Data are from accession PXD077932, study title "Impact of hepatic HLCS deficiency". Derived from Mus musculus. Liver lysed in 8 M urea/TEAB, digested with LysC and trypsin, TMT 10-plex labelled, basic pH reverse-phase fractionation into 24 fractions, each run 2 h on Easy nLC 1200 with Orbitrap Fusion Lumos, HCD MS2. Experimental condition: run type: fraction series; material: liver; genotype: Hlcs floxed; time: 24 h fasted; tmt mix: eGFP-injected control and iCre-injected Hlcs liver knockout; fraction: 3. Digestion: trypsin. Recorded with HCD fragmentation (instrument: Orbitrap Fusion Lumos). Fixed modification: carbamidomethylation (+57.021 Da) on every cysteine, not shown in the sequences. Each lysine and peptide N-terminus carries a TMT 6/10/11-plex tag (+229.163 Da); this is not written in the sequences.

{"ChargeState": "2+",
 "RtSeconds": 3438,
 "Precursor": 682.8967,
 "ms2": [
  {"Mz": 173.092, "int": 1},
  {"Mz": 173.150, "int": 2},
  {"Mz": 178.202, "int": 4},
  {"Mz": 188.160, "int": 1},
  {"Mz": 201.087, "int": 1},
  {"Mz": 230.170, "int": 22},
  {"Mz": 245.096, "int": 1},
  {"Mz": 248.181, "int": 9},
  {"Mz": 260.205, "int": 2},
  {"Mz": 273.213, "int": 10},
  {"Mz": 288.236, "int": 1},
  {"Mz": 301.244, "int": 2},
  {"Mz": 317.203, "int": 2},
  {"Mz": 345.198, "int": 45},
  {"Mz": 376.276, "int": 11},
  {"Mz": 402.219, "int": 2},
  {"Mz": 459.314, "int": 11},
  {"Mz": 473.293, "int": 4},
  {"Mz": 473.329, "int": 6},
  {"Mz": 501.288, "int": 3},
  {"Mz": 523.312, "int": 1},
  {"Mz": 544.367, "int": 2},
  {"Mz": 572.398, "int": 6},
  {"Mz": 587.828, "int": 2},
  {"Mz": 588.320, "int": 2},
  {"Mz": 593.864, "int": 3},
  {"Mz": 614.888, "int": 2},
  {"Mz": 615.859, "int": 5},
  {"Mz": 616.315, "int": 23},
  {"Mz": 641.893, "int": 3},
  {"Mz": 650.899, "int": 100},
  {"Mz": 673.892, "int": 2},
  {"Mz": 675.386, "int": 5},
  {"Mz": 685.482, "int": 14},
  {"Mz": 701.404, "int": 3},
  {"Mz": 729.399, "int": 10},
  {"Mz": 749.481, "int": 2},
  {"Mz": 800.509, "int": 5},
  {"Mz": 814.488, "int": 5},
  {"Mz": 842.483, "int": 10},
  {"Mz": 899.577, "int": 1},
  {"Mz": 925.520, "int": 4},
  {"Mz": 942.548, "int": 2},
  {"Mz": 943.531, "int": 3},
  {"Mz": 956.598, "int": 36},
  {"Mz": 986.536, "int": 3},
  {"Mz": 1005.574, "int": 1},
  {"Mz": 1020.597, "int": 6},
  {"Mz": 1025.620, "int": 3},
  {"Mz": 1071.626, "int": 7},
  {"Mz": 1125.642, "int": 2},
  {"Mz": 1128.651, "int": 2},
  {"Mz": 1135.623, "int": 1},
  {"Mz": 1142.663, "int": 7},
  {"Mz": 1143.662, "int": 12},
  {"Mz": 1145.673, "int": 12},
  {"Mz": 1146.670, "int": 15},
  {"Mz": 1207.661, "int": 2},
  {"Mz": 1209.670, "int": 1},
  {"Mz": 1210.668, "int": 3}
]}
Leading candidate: N[Deamidated]GVDLLM[Oxidation]K
Estimated confidence: very strong, 99%
Competing matches: n/a
Modifications: deamidation on N1 and oxidation on M7; Calculated mass: 1363.7787 Da; Precursor error: +0.1 ppm; Backbone bonds with an ion: 7 of 7; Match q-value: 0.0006; Source protein: Actin-related protein 2/3 complex subunit 5 (Arpc5, Q9CPW4); Position in protein: 101-108; Protein's organism: Mus musculus; Precursor neutral mass: 1363.779 Da; Order taken from the database: none
Fragment assignments: 230.17 is whole tag, 317.20 is a1, 345.20 is b1, 376.28 is y1, 402.22 is b2, 459.31 is y2-CH4SO, 473.29 is a3, 501.29 is b3, 523.31 is y2, 572.40 is y3-CH4SO, 588.32 is a4, 616.32 is b4, 650.90 is parent-CH4SO++, 673.89 is parent-H2O++, 685.48 is y4-CH4SO, 701.40 is a5, 729.40 is b5, 749.48 is y4, 800.51 is y5-CH4SO, 814.49 is a6, 842.48 is b6, 899.58 is y6-CH4SO, 925.52 is b7-CH4SO, 956.60 is y7-CH4SO, 1020.60 is y7